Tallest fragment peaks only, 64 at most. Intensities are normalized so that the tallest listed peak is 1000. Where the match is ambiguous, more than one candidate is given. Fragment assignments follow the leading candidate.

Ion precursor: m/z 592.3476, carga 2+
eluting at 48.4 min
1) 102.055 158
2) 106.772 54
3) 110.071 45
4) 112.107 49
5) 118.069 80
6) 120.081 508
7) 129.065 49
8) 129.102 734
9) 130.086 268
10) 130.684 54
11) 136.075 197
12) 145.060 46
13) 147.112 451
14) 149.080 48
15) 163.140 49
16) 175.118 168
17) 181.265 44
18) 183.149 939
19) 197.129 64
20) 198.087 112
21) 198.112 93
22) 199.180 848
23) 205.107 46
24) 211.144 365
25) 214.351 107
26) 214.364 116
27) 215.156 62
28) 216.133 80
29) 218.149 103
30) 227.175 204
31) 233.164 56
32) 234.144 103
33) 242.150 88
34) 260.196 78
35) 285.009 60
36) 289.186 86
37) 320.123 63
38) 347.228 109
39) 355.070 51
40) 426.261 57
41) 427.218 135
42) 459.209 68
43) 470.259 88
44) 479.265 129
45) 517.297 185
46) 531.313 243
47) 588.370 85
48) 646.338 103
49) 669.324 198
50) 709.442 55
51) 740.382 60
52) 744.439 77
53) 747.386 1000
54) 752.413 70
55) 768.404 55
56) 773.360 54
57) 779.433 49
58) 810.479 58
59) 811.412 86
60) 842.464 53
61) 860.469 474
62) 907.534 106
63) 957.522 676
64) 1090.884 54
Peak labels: 147.112 y1, 218.149 y2, 289.186 y3, 531.313 y4, 646.338 y5, 747.386 y6, 860.469 y7, 957.522 y8, 479.265 y8++, 227.175 b2, 129.102 y1-H2O, 130.086 y1-NH3, 842.464 y7-H2O, 470.259 y8-H2O++, 199.180 a2, 183.149 internal LP-CO, 211.144 internal LP, 427.218 internal PLTD, 459.209 internal TDK[+114.0317], 740.382 internal PLTDK[+114.0317]A
Candidate sequences: {"LLPLTDK[+114.0317]AAK": "fairly confident"}
Molecular formula: C54H94N12O17
Explained intensity: 64%
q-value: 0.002
Species: Mus musculus
Measured neutral mass: 1182.681 Da
Stretches of unproven order: none

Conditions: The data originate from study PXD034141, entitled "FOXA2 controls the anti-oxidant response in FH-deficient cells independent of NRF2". Source organism: Mus musculus. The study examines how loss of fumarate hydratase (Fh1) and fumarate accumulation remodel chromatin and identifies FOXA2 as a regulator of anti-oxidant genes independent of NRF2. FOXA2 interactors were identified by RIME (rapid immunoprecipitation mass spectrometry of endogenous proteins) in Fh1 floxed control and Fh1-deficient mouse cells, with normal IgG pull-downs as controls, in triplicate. Conditions of this sample: strain: Fh1-/- clone 1 cell line; material: cells; genotype: Fh1 knockout; time: 48 hours culture; extract: RIME immunoprecipitation, on-bead tryptic digest. Protease for the digest: trypsin. Which instrument and fragmentation? Q Exactive HF and HCD.